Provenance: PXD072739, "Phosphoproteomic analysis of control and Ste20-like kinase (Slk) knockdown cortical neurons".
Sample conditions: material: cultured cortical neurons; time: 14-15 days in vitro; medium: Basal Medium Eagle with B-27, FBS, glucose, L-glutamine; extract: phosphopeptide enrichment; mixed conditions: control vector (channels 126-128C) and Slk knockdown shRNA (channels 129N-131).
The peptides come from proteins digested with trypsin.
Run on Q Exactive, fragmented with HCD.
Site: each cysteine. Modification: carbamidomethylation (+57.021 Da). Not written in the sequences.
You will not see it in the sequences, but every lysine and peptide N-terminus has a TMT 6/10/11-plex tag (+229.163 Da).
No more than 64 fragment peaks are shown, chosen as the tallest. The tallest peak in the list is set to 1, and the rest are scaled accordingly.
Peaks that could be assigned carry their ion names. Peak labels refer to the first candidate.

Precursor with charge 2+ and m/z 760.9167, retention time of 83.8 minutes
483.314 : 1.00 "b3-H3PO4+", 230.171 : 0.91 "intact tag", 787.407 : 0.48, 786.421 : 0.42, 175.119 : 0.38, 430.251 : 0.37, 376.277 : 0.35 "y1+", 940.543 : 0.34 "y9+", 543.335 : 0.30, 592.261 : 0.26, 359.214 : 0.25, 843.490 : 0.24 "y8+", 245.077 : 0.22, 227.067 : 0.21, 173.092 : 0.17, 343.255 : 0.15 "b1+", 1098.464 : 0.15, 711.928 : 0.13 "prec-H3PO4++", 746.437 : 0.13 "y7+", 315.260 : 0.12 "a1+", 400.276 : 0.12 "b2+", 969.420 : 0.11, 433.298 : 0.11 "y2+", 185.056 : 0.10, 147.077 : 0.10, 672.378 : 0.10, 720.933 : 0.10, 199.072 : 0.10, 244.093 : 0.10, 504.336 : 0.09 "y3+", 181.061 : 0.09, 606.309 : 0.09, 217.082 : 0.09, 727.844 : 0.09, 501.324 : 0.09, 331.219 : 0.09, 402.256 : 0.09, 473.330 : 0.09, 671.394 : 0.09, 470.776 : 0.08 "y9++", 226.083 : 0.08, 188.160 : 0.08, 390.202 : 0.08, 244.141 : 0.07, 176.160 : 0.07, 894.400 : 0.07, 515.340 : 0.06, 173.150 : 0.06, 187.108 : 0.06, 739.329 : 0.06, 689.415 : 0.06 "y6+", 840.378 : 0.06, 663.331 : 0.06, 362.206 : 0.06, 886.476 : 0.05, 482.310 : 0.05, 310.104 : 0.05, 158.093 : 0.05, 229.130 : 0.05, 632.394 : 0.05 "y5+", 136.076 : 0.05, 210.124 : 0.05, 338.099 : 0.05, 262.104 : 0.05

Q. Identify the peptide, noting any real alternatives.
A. LGT(+79.97)PPGGGAAGK - 0.99